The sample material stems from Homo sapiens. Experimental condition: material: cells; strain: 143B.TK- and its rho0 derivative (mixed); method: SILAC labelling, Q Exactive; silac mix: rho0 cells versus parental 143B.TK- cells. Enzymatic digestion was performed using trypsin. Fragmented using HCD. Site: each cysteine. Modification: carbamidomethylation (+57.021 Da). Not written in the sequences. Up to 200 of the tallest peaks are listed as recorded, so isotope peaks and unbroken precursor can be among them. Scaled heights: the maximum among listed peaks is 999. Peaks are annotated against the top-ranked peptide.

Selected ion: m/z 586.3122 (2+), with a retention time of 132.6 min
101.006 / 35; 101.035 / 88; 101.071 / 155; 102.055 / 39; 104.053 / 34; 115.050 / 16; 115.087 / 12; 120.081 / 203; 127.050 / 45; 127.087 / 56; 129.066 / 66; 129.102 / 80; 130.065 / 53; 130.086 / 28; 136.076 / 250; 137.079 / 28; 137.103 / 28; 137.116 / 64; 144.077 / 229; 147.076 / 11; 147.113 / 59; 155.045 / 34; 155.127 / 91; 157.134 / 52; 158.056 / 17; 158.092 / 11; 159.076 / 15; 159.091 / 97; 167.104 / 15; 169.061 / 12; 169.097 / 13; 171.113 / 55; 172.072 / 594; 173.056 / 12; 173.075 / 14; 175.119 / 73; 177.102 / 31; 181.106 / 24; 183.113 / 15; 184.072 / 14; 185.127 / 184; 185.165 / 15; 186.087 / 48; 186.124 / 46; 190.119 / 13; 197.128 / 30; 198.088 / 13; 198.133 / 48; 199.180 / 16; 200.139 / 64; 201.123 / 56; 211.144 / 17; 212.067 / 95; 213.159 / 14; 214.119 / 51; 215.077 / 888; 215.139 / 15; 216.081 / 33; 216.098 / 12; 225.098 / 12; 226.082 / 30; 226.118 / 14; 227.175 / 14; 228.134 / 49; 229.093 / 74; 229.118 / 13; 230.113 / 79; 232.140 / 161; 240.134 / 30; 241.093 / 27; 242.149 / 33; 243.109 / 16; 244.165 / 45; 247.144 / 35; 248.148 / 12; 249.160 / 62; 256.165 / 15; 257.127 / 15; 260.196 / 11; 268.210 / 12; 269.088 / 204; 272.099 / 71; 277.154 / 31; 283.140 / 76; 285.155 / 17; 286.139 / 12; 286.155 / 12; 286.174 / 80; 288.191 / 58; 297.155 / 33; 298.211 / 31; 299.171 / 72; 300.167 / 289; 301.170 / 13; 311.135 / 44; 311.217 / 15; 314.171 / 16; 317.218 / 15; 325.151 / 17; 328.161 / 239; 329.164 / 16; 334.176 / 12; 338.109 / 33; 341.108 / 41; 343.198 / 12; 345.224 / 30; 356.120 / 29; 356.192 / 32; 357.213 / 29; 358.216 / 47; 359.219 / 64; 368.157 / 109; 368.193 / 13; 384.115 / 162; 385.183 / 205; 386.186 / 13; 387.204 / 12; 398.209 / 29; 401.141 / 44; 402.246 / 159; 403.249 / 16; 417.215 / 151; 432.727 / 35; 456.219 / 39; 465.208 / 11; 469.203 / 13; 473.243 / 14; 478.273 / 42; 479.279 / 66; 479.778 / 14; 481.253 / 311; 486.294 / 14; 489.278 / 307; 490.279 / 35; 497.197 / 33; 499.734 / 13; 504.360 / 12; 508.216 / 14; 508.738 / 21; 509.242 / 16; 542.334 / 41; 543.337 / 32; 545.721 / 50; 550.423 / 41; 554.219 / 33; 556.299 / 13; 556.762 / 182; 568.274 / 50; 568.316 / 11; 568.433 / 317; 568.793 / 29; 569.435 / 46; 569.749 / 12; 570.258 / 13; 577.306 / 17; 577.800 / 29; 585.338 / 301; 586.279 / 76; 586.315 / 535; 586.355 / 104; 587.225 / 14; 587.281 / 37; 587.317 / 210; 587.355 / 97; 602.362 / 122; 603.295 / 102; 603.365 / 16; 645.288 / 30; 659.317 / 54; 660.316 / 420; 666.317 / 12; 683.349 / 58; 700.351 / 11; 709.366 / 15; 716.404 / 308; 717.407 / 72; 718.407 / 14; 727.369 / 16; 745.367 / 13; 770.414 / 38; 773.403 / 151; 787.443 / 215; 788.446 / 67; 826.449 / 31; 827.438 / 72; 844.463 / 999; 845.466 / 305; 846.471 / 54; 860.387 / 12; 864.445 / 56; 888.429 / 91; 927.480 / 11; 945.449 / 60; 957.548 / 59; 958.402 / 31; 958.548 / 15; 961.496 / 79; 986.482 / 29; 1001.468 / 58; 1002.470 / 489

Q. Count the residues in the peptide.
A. The peptide is 12 residues long.

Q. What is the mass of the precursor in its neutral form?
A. The calculation (m/z − 1.00728) × 2 returns 1170.610 Da.

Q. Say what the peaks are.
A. b1 (101.035), y1-NH3 (158.092), y1 (175.119), b2 (215.077), b2 13C (216.081), internal GLG (228.134), y2 (232.140), internal LGA (242.149), internal GAN (243.109), internal NLG (285.155), internal ANL (299.171), a3 (300.167), a3 13C (301.170), b3-NH3 (311.135), b3 (328.161), b3 13C (329.164), y3 (345.224), internal NLGA (356.192), b4-NH3 (368.157), b4 (385.183), b4 13C (386.186), y4 (402.246), y4 13C (403.249), b5 (456.219), y10^2 (479.279), y10^2 13C (479.778), y5 (489.278), y5 13C (490.279), b6 (570.258), p-H2O^2 (577.306), p-NH3^2 (577.800), p^2 (586.315), y6 (602.362), y6 13C (603.365), b7-NH3 (666.317), b7 (683.349), y7 (716.404), y7 13C (717.407), y7 13C2 (718.407), y8-NH3 (770.414), y8 (787.443), y8 13C (788.446), y9-H2O (826.449), y9-NH3 (827.438), y9 (844.463), y9 13C (845.466), y9 13C2 (846.471), y10 (957.548), y10 13C (958.548)

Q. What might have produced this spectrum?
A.
  [Carbamyl]-GNLGANLSGLGR: 0.99

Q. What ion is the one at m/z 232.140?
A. The annotation at m/z 232.140 is y2, which stands for the last 2 residues (GR), charge 1+.